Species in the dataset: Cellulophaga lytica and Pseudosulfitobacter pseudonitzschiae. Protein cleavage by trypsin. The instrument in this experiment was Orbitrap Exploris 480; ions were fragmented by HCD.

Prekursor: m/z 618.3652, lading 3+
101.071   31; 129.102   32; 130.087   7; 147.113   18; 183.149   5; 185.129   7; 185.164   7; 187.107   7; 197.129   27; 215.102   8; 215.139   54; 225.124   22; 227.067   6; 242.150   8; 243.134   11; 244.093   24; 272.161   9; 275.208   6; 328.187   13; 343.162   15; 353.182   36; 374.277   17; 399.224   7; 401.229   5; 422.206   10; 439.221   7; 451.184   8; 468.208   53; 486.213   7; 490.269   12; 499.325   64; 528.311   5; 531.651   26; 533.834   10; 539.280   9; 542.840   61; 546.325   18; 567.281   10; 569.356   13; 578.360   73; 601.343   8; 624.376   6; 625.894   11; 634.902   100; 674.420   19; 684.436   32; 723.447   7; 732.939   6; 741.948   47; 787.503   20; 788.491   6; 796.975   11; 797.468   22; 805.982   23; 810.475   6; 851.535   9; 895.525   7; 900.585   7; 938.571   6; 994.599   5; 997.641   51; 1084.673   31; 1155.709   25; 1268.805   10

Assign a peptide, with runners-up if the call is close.
ELQDVLASPIIKGDVKK, probability 99%

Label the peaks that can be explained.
{"101.071": "Q immonium", "129.102": "y_1-H2O", "130.087": "y_1-NH3", "147.113": "y_1", "185.129": "internal LA", "187.107": "internal DV-CO", "215.102": "internal DV", "215.139": "a_2", "225.124": "b_2-H2O", "242.150": "internal LQ", "243.134": "b_2", "244.093": "internal QD", "272.161": "internal LAS", "275.208": "y_2", "328.187": "internal DVL", "343.162": "internal QDV", "353.182": "b_3-H2O", "374.277": "y_3", "399.224": "internal DVLA", "468.208": "b_4-H2O", "499.325": "y_9++", "528.311": "y_5-H2O", "533.834": "y_10-H2O++", "542.840": "y_10++", "546.325": "y_5", "567.281": "b_5-H2O", "569.356": "y_11-H2O++", "578.360": "y_11++", "624.376": "internal PIIKGD", "625.894": "y_12-H2O++", "634.902": "y_12++", "674.420": "y_6", "684.436": "y_13++", "732.939": "y_14-H2O++", "741.948": "y_14++", "787.503": "y_7", "796.975": "y_15-H2O++", "797.468": "y_15-NH3++", "805.982": "y_15++", "900.585": "y_8", "997.641": "y_9", "1084.673": "y_10", "1155.709": "y_11", "1268.805": "y_12"}